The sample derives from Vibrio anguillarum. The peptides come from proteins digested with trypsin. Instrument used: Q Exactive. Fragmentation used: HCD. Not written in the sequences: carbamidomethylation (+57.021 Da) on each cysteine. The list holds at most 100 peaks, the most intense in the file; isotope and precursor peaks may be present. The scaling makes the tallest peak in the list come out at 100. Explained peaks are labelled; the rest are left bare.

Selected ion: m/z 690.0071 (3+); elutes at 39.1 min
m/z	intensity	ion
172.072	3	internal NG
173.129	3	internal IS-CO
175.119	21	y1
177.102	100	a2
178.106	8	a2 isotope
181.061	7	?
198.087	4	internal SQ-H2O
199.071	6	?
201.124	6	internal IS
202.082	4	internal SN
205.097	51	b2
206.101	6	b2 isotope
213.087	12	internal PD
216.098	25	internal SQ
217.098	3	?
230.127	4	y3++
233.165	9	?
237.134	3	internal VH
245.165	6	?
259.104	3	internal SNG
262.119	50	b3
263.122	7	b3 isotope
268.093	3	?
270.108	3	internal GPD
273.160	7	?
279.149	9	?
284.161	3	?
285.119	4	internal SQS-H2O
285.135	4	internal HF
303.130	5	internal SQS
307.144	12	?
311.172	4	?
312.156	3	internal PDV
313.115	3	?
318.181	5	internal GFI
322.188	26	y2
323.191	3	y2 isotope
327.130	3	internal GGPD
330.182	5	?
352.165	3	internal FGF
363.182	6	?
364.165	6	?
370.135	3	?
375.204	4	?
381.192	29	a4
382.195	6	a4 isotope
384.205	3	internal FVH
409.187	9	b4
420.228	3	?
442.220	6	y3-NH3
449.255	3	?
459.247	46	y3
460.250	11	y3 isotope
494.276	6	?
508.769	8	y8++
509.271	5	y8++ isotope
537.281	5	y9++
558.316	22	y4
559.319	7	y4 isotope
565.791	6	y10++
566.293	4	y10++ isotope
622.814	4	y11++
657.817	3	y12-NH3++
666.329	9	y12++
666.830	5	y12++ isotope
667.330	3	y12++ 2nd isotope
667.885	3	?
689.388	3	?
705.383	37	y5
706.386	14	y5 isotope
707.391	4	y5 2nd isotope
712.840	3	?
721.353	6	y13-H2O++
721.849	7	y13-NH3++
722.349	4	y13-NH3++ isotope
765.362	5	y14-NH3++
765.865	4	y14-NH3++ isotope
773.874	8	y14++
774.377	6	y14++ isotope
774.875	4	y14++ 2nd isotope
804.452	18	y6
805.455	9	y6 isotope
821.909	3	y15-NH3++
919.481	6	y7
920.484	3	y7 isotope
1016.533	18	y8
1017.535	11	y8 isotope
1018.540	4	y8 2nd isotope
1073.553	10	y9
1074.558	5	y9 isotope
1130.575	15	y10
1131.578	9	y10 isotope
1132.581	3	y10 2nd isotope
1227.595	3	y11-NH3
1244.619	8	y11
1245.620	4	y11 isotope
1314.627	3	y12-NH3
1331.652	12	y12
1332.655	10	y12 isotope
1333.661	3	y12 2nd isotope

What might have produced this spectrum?
GFGFISQSNGGPDVFVHFR (secure, 99%)

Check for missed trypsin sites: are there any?
None present.

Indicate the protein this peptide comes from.
Cold-shock protein (DYL72_00450, A0A191W407), residues 17 to 35.